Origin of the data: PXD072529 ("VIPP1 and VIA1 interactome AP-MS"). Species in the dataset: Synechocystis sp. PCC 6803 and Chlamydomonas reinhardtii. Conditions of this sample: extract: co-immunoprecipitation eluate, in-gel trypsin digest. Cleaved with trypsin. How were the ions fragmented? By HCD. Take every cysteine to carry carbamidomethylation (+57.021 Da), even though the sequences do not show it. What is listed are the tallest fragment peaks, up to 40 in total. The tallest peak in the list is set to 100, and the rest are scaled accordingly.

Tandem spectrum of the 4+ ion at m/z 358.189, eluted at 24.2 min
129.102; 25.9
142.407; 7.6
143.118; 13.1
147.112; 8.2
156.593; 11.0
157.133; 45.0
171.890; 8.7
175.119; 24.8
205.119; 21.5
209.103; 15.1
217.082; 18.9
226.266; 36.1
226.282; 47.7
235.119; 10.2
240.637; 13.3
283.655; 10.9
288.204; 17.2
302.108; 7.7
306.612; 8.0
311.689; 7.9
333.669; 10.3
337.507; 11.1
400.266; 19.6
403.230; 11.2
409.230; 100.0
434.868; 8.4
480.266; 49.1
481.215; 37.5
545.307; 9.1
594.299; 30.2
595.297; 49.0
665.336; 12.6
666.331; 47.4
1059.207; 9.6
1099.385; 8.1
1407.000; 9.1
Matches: {"ALAHSNAVADAPHR": 0.99}
Mods: none
Explained intensity: 56%
Cleavages seen: 8 of 13
From protein: Signal recognition particle subunit SRP72 (CHLRE_03g182500v5, A8JH66)
Position in protein: 270-283
Organism: Chlamydomonas reinhardtii
Precursor neutral mass: 1428.727 Da
Residues whose order the peaks leave open: A1-N6
Peak assignments:
y2++ 156.593
a2+ 157.133
y1+ 175.119
y3++ 205.119
AH internal 209.103
PH internal 235.119
y4++ 240.637
y6++ 333.669
y3+ 409.230
y4+ 480.266
b6+ 594.299
y5+ 595.297
b7+ 665.336
y6+ 666.331